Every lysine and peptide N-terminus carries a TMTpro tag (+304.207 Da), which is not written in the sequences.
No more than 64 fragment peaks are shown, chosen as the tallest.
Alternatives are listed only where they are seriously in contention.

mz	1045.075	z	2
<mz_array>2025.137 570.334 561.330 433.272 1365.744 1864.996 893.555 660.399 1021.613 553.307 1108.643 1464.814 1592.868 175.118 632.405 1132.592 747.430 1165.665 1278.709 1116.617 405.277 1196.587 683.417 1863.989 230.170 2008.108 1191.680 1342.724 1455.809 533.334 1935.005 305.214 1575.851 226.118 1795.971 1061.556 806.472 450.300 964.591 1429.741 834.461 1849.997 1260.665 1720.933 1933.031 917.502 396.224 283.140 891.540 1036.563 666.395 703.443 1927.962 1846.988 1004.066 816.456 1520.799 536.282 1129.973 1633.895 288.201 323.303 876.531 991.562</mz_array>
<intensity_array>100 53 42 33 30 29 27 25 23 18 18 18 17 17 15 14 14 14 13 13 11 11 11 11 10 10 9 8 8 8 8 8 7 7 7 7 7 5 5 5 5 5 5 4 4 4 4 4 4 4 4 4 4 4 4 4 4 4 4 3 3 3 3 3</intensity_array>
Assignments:
175.118: y1
226.118: PQ internal
283.140: PQG internal
288.201: y2
305.214: intact tag
396.224: LPQG internal
405.277: a1
433.272: b1
533.334: a2
553.307: y5-NH3
561.330: b2
570.334: y5
632.405: a3
660.399: b3
666.395: y6-NH3
683.417: y6
747.430: b4
806.472: a5
816.456: b5-H2O
834.461: b5
876.531: y8-NH3
893.555: y8
917.502: b6-CH4SO
964.591: y9
1021.613: y10
1036.563: precursor-NH3^2
1061.556: b8-CH4SO
1108.643: y11
1132.592: b9-CH4SO
1191.680: y12-CH4SO
1196.587: b9
1278.709: y13-CH4SO
1342.724: b11-CH4SO
1365.744: y14-CH4SO
1429.741: y14
1455.809: b12-CH4SO
1464.814: y15-CH4SO
1592.868: y16-CH4SO
Proposed peptides: {"QQVSSM(ox)SGAPLLPQGLR": "secure"}
Modifications: oxidation on M6
Monoisotopic mass: 2088.1322 Da
Bonds covered: 13 of 16
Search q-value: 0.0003
Protein: Microtubule-associated protein tau (Mapt, P10637)
Residues: 131-147
Taxon: Mus musculus
Stretches of unproven order: P10-L11, P13-G15

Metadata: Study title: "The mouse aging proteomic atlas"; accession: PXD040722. Sample species: Mus musculus. Sample conditions: strain: C57BL/6J; genotype: wild type; mixed in run: ages 6, 15, 24 and 30 months. Proteins were cut into peptides with trypsin. Mass spectrometer: Orbitrap Fusion Lumos.